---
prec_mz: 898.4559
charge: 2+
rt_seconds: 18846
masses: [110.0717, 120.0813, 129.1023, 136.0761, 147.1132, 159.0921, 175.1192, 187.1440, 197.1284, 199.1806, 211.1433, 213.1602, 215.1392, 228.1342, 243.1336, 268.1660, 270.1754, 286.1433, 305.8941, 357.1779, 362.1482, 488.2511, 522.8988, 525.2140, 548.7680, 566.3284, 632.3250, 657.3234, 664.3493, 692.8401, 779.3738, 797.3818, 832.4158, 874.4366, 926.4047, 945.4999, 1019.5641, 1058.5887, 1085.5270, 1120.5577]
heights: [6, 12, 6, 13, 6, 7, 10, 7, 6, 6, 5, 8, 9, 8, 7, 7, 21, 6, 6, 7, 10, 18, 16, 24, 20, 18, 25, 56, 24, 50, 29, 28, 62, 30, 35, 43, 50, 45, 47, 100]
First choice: LGDVQYRLDEDGFLR 0.55; else TERTTRSSTVSGTEQR 0.10
Another sequence also explains some of the peaks.
Fragment annotation for the leading candidate: {"F immonium": 120.0813, "Y immonium": 136.0761, "y1": 175.1192, "b7": 832.4158, "b8": 945.4999, "y9": 1120.5577}

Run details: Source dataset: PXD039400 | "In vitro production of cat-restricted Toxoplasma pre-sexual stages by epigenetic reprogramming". The study covers Homo sapiens and Toxoplasma gondii RH. Sample conditions: strain: RH AP2XII-1 mAID / AP2XI-2 mAID; material: infected human foreskin fibroblast cells; genotype: AP2XII-1 and AP2XI-2 conditional double knockdown (auxin-inducible degron); treatment: indole-3-acetic acid (AP2 depletion); time: 48 h; medium: DMEM with 10% fetal bovine serum. Digested with trypsin. The instrument was Q Exactive HF.